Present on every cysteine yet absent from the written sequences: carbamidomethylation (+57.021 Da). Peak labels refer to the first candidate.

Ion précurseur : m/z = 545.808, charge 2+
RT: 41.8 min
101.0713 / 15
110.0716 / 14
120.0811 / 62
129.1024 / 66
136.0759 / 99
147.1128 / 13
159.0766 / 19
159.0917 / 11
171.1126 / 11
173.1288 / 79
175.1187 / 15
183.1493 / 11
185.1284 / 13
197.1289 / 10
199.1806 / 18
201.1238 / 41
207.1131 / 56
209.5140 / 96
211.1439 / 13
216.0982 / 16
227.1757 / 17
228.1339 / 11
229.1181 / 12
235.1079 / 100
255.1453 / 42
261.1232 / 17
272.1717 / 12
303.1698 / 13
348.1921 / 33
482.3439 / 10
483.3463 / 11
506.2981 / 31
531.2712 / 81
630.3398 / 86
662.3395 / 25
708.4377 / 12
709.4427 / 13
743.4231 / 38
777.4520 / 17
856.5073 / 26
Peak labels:
m/z 175.1187: y1
m/z 272.1717: y2
m/z 531.2712: y5
m/z 630.3398: y6
m/z 743.4231: y7
m/z 856.5073: y8
m/z 235.1079: b2
m/z 348.1921: b3
m/z 255.1453: y2-17
m/z 207.1131: a2
m/z 185.1284: int. AL
m/z 199.1806: int. LL-28
m/z 227.1757: int. LL
m/z 228.1339: int. VGA
m/z 136.0759: Y immonium
Assignment: YALLVGAMPR
Reliability: very strong, 99%
PTMs: none | Precursor neutral mass: 1089.601 Da | Peptide ends: one end was not made by the enzyme | Order not shown by the fragments: Y1-A2, G6-M8

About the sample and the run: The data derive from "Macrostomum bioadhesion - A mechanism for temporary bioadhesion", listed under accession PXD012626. Biological source: Macrostomum lignano. Sample details: strain: DV1. Peptides were produced with trypsin as the protease. Which instrument and fragmentation? Q Exactive and HCD.